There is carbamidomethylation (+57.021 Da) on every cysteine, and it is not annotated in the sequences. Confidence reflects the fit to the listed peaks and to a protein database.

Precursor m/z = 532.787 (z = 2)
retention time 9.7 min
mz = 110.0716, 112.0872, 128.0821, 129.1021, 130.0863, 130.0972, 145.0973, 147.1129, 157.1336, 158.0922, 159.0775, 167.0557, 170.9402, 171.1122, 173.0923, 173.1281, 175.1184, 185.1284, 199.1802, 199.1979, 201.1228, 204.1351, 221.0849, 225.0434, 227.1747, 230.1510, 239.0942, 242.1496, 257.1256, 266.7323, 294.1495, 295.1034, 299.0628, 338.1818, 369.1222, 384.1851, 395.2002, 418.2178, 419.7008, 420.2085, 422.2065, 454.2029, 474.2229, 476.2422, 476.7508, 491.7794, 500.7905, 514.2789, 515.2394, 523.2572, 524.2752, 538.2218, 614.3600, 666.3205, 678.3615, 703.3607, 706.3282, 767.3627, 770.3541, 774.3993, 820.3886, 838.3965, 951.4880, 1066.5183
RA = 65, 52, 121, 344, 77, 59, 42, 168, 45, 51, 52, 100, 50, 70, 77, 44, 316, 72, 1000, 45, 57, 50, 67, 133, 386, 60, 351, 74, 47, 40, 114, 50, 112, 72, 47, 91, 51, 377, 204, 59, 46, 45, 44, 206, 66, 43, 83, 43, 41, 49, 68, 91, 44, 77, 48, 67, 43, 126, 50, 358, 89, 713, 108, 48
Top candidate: IIATKDEM[Oxidation]K
Match confidence: 99%
Chemical formula: C45H81N11O16S
Monoisotopic mass: 1063.5583 Da
Share of listed intensity explained: 60%
Cleavages seen: 7 of 8
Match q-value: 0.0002
Observed mass: 1063.559 Da
Fragment ions: 129.1021 is y1-H2O | 130.0863 is y1-NH3 | 145.0973 is internal AT-CO | 147.1129 is y1 | 157.1336 is internal IA-CO | 173.0923 is internal AT | 185.1284 is internal IA | 199.1802 is a2 | 227.1747 is b2 | 230.1510 is y2-CH4SO | 294.1495 is y2 | 384.1851 is y6++ | 419.7008 is y7++ | 474.2229 is y4-CH4SO | 476.2422 is y8++ | 500.7905 is p-CH4SO++ | 524.2752 is p-NH3++ | 538.2218 is y4 | 666.3205 is y5 | 703.3607 is y6-CH4SO | 767.3627 is y6 | 774.3993 is y7-CH4SO | 820.3886 is y7-H2O | 838.3965 is y7 | 951.4880 is y8

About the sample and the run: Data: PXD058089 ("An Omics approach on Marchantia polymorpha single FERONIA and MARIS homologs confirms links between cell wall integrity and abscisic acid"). organism=Marchantia polymorpha. The sample: run type: fraction series; material: thallus with rhizoids; pooled conditions: Tak-1, Tak-2, Mpfer-1, Mpmri-1; extract: strong cation exchange fractionation; fraction: SCX fraction 7. Cleaved with trypsin. Fragment spectra were generated by HCD and measured on Q Exactive Plus.